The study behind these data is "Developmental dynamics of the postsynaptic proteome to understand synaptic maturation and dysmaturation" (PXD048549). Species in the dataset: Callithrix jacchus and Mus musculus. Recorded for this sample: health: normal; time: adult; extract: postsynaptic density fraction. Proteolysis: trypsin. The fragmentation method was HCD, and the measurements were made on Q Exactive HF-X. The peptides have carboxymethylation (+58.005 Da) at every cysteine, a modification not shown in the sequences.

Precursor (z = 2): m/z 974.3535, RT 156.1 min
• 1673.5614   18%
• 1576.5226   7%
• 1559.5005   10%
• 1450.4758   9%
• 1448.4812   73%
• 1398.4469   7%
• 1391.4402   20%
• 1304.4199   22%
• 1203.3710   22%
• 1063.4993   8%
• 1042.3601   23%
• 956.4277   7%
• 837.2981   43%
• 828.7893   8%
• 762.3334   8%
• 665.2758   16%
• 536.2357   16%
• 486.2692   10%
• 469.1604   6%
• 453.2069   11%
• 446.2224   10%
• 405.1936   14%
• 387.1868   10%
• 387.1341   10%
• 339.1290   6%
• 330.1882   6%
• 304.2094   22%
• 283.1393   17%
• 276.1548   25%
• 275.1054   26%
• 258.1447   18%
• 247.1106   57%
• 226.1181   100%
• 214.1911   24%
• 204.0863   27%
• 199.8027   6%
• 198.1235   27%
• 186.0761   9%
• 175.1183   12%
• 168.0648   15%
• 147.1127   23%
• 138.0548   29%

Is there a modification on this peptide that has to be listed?
None.

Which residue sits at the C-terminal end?
Lysine (K)

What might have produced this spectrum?
1) ICPQGSTCCSEEMEEK [99%]

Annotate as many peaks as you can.
y1 at 147.1127, y2 at 276.1548, y3 at 405.1936, y4 at 536.2357, y5 at 665.2758, y8 at 1042.3601, y9 at 1203.3710, y10 at 1304.4199, y11 at 1391.4402, y12 at 1448.4812, y13 at 1576.5226, y14 at 1673.5614, y14^2 at 837.2981, b2 at 275.1054, y2-H2O at 258.1447, y3-H2O at 387.1868, y13-NH3 at 1559.5005, y14-NH3^2 at 828.7893, a2 at 247.1106, internal-PQ-CO at 198.1235, internal-PQ at 226.1181, internal-PQG at 283.1393

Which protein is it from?
Glypican 4 (GPC4, F6W6Z1, Callithrix jacchus), residues 124 to 139.

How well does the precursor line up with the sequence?
m/z calculated: 974.3518. Resulting error: +1.8 ppm.